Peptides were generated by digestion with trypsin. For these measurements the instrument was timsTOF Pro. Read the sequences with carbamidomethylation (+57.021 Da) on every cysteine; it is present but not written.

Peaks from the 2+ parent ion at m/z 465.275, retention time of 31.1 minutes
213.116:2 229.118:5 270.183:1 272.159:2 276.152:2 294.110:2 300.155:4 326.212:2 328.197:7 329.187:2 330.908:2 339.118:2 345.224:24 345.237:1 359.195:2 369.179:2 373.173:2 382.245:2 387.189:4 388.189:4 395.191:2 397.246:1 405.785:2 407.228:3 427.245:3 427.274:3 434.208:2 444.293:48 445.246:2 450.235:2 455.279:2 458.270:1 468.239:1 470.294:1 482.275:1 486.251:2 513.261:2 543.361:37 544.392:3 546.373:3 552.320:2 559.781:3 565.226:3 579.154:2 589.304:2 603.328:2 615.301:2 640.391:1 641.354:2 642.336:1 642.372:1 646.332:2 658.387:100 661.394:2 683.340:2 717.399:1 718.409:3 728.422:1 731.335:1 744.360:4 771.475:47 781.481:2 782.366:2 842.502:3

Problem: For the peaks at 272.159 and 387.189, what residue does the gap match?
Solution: The spacing comes out at 115.030. That corresponds to aspartate (D), residue mass 115.027.

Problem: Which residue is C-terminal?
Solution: The residue is arginine (R).

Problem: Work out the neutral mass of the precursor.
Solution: (m/z − 1.00728) × 2 = 928.535 Da.

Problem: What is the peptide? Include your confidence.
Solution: SALDVVAVR
ID confidence: confident
Other candidates: none

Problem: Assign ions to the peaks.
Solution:
* 229.118 = int. LD
* 270.183 = int. VVA
* 272.159 = b3
* 300.155 = int. ALD
* 328.197 = y3-17
* 345.224 = y3
* 359.195 = a4
* 369.179 = b4-18
* 387.189 = b4
* 427.274 = y4-17
* 444.293 = y4
* 468.239 = b5-18
* 486.251 = b5
* 543.361 = y5
* 641.354 = y6-17
* 658.387 = y6
* 771.475 = y7
* 842.502 = y8